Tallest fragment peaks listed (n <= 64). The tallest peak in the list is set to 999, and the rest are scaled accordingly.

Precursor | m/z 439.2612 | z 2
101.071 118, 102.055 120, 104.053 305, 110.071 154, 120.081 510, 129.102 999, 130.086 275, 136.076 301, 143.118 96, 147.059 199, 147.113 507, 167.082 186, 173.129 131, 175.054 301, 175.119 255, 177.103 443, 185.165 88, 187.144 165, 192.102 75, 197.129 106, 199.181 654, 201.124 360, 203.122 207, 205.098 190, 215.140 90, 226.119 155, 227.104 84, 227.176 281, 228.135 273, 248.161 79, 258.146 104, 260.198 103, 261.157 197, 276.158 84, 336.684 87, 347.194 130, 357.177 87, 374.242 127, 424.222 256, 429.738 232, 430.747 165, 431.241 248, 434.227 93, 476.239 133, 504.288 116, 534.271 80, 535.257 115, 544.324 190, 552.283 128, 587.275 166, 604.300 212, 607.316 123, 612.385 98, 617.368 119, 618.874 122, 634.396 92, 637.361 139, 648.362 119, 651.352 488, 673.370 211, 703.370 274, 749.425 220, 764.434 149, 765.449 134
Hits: {"LLVQYNK": "90%"}
Modified residues: none; Precursor error: +1.1 ppm; Measured neutral mass: 876.508 Da
Marked peaks: 101.071: Imm-Q, 129.102: y1-H2O+, 130.086: y1-NH3+, 136.076: Imm-Y, 147.113: y1+, 199.181: a2+, 227.176: b2+, 261.157: y2+, 424.222: y3+, 430.747: precursor-NH3++, 534.271: y4-H2O+, 535.257: y4-NH3+, 552.283: y4+, 617.368: b5+, 651.352: y5+, 764.434: y6+
Further peaks fit a co-eluting peptide: KDFINLK [z=2] - 260.198: y2+, 374.242: y3+, 504.288: b4+, 634.396: y5+, 749.425: y6+

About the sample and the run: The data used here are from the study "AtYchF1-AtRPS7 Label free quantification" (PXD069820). Taxon: Arabidopsis thaliana. Label-free proteomics of Arabidopsis seedlings overexpressing AtYchF1 or AtRPS7 in their respective knockdown mutant backgrounds. Lines expressing interaction-deficient mutant forms are included to assess the functional significance of the YchF1–RPS7 interaction, with Columbia wild type as a control. Conditions of this sample: material: whole seedlings; time: 11 days old. The sample was digested using trypsin. Setup: Orbitrap Fusion Lumos, HCD.